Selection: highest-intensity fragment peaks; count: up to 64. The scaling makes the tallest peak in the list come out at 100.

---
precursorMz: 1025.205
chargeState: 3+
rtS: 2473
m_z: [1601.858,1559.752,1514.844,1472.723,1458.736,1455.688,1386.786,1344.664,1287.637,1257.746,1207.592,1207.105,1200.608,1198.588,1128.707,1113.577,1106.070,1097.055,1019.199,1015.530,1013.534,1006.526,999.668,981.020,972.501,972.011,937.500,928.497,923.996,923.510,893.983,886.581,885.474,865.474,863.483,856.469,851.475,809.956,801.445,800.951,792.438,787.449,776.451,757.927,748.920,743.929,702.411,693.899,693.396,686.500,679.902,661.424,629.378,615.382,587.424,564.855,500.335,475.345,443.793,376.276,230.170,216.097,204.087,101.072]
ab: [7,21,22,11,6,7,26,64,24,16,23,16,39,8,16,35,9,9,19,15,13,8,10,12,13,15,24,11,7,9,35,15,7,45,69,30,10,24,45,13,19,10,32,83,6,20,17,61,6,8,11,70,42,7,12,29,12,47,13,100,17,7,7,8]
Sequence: (tmt)-K(tmt)VAELEEEQSQGSSSYSDWVK(tmt)
Conf.: 99%
Modifications: a TMT 6/10/11-plex tag on the N-terminus, a TMT 6/10/11-plex tag on K1 and a TMT 6/10/11-plex tag on K21
Elemental formula: C126[13C]12H216N29[15N]3O46
Calculated mass: 3072.5860 Da
Explained intensity: 86%
Residues whose order the peaks leave open: A3-E4, S15-Y16
Peak assignments: 101.072 imm(Q); 216.097 int QS; 230.170 intact tag; 376.276 y1; 443.793 b4^2+; 475.345 y2; 500.335 b5^2+; 564.855 b6^2+; 587.424 b1; 629.378 b7^2+; 661.424 y3; 686.500 b2; 693.899 b8^2+; 748.920 b9-18^2+; 757.927 b9^2+; 776.451 y4; 792.438 b10-18^2+; 801.445 b10^2+; 856.469 b11-18^2+; 863.483 y5; 865.474 b11^2+; 885.474 b12-17^2+; 886.581 b4; 893.983 b12^2+; 928.497 b13-18^2+; 937.500 b13^2+; 972.011 b14-18^2+; 972.501 b14-17^2+; 981.020 b14^2+; 999.668 b5; 1015.530 b15-18^2+; 1019.199 prec-18^3+; 1097.055 b16-18^2+; 1106.070 b16^2+; 1113.577 y7; 1128.707 b6; 1198.588 b18-17^2+; 1200.608 y8; 1207.105 b18^2+; 1257.746 b7; 1287.637 y9; 1344.664 y10; 1386.786 b8; 1455.688 y11-17; 1472.723 y11; 1514.844 b9; 1559.752 y12

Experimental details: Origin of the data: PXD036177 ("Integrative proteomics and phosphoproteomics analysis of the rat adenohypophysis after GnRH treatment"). Taxonomy: Rattus norvegicus. Experimental condition: material: adenohypophysis; multiplexed conditions: negative control and GnRH (gonadorelin) treated. The digestion used trypsin. Spectra from Q Exactive HF, fragmentation method HCD.